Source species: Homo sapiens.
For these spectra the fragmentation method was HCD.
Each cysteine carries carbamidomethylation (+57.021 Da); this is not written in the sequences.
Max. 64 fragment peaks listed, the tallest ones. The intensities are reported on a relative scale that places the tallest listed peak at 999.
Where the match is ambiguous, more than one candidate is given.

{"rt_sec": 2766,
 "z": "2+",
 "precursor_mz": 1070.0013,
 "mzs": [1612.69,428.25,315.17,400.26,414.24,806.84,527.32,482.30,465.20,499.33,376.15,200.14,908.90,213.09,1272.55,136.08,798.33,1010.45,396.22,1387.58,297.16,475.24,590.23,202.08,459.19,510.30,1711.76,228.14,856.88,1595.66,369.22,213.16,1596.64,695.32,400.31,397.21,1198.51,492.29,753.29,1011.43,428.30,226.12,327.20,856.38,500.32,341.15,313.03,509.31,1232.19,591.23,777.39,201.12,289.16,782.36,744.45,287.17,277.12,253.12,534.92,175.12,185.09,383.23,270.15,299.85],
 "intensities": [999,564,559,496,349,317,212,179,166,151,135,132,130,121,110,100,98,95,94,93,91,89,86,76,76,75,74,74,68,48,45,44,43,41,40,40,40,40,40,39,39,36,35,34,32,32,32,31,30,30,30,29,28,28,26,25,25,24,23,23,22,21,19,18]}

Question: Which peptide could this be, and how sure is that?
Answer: LSNIVPQDFDNNSGYWNR (confident, 99%)

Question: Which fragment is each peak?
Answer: 136.08: imm(Y), 175.12: y1, 200.14: int(NI-28), 201.12: b2, 202.08: int(SN), 213.16: int(IV), 226.12: int(PQ), 228.14: int(NI), 287.17: a3, 289.16: y2, 297.16: b3-18, 315.17: b3, 327.20: int(NIV), 341.15: int(PQD), 400.26: a4, 414.24: int(SNIV), 428.25: b4, 475.24: y3, 499.33: a5, 509.31: b5-18, 510.30: b5-17, 527.32: b5, 782.36: y6, 798.33: y13-17^2, 806.84: y13^2, 856.38: y14^2, 856.88: y14^2 isotope, 1010.45: y8, 1272.55: y10, 1387.58: y11, 1595.66: y13-17, 1612.69: y13, 1711.76: y14

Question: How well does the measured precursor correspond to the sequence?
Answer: Expected m/z 1069.9981; deviation +3.0 ppm.

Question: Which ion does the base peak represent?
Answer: m/z 1612.69 represents y13, namely the last 13 residues (PQDFDNNSGYWNR), charge 1+.